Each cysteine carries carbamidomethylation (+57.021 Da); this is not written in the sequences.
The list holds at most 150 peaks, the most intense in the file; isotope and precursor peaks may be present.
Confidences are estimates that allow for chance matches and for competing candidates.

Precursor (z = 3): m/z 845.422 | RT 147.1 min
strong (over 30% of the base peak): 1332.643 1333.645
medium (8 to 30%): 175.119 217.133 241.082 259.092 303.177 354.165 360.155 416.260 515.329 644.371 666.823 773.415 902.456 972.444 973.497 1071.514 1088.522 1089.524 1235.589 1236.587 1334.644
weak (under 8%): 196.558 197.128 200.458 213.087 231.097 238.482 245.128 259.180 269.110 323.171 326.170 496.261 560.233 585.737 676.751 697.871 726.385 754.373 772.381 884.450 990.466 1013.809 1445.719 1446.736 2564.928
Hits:
  EEIFGPVMSVLPFDAEEEVIQR | 99%
Backbone bonds with an ion: 15 of 21
Protein's organism: Sparus aurata
Measured neutral mass: 2533.244 Da
Residues the ladder does not order: I3-V7, M8-S9
What each peak is: [(175.12, "y1"), (197.13, "int PV"), (217.13, "int PF-CO"), (231.10, "a2"), (241.08, "b2-H2O"), (245.13, "int PF"), (259.09, "b2"), (303.18, "y2"), (354.17, "b3-H2O"), (360.16, "int PFD"), (416.26, "y3"), (515.33, "y4"), (560.23, "int PFDAE"), (644.37, "y5"), (666.82, "y11(2+)"), (754.37, "b7-H2O"), (772.38, "b7"), (773.42, "y6"), (884.45, "y7-H2O"), (902.46, "y7"), (972.44, "b9-H2O"), (973.50, "y8"), (990.47, "b9"), (1071.51, "b10-H2O"), (1088.52, "y9"), (1089.52, "y9 iso1"), (1235.59, "y10"), (1236.59, "y10 iso1"), (1332.64, "y11"), (1333.65, "y11 iso1"), (1334.64, "y11 iso2"), (1445.72, "y12")]

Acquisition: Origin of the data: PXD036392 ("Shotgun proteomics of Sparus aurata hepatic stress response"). Origin (species): Sparus aurata. Sample conditions: material: liver; trial: overcrowding; time: 54 days. Proteins were proteolysed with trypsin. Mass spectrometer: Q Exactive.